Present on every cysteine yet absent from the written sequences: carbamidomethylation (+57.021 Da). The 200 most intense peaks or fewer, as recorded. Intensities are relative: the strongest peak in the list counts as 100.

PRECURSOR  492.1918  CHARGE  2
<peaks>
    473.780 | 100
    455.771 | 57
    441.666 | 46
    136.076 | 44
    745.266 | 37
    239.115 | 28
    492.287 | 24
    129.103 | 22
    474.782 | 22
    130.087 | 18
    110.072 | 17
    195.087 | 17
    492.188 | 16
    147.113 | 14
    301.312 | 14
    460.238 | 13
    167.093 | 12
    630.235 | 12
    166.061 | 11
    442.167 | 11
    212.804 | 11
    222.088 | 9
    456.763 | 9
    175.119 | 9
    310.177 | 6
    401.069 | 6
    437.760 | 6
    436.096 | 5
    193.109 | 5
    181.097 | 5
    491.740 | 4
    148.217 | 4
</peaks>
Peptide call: THDCCYK [99%]
Mods: only the fixed ones
Chemical formula: C39H58N12O14S2
Monoisotopic mass: 982.3637 Da
Error: +5.4 ppm
Matched intensity: 45%
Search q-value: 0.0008
Source protein: Phospholipase A2, membrane associated (PLA2G2A, P14555)
Organism: Homo sapiens
Observed mass: 982.369 Da
Cleavage: one end was not made by the enzyme
Order taken from the database: none
What each peak is: 110.072 [Imm-H]; 129.103 [y1-H2O]; 130.087 [y1-NH3]; 136.076 [Imm-Y]; 147.113 [y1]; 239.115 [b2]; 310.177 [y2]; 436.096 [internal DCC]; 441.666 [y6^2+]; 442.167 [y6^2+ 13C]; 492.188 [prec^2+]; 630.235 [y4]; 745.266 [y5]

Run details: Origin (species): Homo sapiens. Protease for the digest: trypsin. Mass spectrometer Q Exactive HF-X, fragmentation HCD.